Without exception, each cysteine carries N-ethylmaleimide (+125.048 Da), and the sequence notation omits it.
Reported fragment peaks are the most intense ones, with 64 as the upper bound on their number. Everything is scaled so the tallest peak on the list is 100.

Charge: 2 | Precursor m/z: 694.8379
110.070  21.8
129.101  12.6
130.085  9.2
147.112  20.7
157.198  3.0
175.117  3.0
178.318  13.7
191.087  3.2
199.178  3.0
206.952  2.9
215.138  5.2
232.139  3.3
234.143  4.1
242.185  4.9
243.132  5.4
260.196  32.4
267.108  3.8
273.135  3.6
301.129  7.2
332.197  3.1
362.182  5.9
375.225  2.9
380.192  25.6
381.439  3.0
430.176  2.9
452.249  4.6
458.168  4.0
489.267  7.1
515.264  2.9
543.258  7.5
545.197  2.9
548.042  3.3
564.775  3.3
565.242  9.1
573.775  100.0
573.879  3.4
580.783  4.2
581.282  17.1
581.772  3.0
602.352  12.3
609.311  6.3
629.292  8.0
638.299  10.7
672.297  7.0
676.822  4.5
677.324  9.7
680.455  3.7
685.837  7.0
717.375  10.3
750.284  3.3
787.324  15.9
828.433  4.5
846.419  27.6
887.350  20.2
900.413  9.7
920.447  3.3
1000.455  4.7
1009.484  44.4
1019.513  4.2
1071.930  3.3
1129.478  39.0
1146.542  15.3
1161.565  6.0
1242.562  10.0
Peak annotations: y1 = 147.112; y2 = 260.196; y3 = 375.225; y4 = 489.267; y5 = 602.352; y6 = 717.375; y7 = 846.419; y8 = 1009.484; y9 = 1146.542; y9^2 = 573.775; y10^2 = 638.299; b2 = 243.132; b3 = 380.192; b4 = 543.258; b5 = 672.297; b6 = 787.324; b7 = 900.413; b9 = 1129.478; b9^2 = 565.242; b10 = 1242.562; y1-18 = 129.101; y1-17 = 130.085; y2-18 = 242.185; y9-18^2 = 564.775; y10-18^2 = 629.292; b3-18 = 362.182; a2 = 215.138; a4 = 515.264; parent-18^2 = 685.837; internal EH = 267.108; internal HY-28 = 273.135; internal HY = 301.129; internal HYED = 545.197; immonium H = 110.070
Putative peptide: LEHYEDINDIK
Assignment confidence: 99%
Close rivals: -
Mods: none
Mass error: -0.5 ppm
Matched intensity: 76%
Backbone bonds with an ion: 10 of 10
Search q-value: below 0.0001
Precursor neutral mass: 1387.661 Da
Cleavage: one end was not made by the enzyme

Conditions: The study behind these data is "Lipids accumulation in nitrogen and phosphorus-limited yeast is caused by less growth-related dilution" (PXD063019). Species listed for the study: Yarrowia lipolytica and Rhodotorula toruloides. Sample details: strain: IFO0880; material: cells; method: label-free data-dependent acquisition, Orbitrap Fusion Lumos. Proteolysis: trypsin. Fragmentation: HCD.